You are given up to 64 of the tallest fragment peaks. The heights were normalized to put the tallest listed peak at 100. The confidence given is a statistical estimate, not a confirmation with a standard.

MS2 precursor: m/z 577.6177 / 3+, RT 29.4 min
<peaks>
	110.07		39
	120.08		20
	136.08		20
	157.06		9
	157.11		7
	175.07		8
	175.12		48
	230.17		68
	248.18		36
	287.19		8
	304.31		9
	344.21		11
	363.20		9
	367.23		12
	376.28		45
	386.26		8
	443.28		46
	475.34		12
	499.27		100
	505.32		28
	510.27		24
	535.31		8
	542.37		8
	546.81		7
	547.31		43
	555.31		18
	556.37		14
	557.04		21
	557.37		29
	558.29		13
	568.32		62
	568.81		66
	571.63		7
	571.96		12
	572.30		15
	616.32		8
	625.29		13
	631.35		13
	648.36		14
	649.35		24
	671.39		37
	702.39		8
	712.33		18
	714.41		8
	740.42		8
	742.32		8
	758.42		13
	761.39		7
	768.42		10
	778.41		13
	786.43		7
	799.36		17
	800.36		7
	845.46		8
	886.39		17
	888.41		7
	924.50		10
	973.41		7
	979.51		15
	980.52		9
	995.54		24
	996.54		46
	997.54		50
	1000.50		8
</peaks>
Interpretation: [TMT6plex]-NVLDSSSSSDFTSR
P(correct): 0.99
Modifications: a TMT 6/10/11-plex tag on the N-terminus; Elemental formula: C68[13C]4H116N19[15N]O29; Theoretical neutral mass: 1729.8322 Da; Error: -0.5 ppm; Backbone bonds with an ion: 12 of 13; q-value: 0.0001; Organism: Rattus norvegicus; Measured neutral mass: 1729.831 Da; Residues the ladder does not order: T12-S13
Annotated peaks: 175.12 -> y1, 363.20 -> y3, 510.27 -> y4, 625.29 -> y5, 712.33 -> y6, 799.36 -> y7, 886.39 -> y8, 973.41 -> y9, 344.21 -> b1, 443.28 -> b2, 556.37 -> b3, 671.39 -> b4, 758.42 -> b5, 845.46 -> b6, 157.11 -> y1-H2O, 740.42 -> b5-H2O, 120.08 -> imm(F), 230.17 -> intact tag

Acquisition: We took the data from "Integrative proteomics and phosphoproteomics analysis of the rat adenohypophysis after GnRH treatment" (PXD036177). Organism(s): Rattus norvegicus. Sample details: material: adenohypophysis; multiplexed conditions: negative control and GnRH (gonadorelin) treated. Cleaved with trypsin. Acquisition details: instrument Q Exactive HF, fragmentation HCD.